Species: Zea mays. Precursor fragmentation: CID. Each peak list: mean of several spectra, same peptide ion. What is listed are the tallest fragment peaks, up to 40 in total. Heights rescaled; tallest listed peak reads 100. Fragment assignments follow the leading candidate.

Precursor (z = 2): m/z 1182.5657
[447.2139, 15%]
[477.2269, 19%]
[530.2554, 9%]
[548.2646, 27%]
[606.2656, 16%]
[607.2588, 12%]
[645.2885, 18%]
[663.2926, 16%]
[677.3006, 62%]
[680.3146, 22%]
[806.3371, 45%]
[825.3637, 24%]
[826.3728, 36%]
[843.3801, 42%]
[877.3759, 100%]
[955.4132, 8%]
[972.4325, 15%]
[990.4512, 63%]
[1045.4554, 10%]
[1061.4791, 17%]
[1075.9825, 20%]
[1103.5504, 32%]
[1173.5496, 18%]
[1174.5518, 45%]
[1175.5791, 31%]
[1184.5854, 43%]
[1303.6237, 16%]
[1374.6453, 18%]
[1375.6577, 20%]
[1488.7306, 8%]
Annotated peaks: 477.2269 = y4 | 606.2656 = y5 | 677.3006 = y6 | 806.3371 = y7 | 877.3759 = y8 | 1103.5504 = y10 | 1303.6237 = y12 | 680.3146 = b6 | 843.3801 = b7 | 990.4512 = b8 | 1061.4791 = b9 | 1374.6453 = b12 | 447.2139 = b4-H2O | 548.2646 = b5-H2O | 663.2926 = b6-NH3 | 825.3637 = b7-H2O | 972.4325 = b8-H2O | 1173.5496 = precursor-H2O++ | 607.2588 = y5 iso1 | 1375.6577 = b12 iso1
Proposed peptide: TLSYTNYFAEALIAEAEQDSK (99%)
Modifications: none | Theoretical neutral mass: 2363.1169 Da | Order not fixed by the main ion series: T1-N6, E10-A11, Q18-K21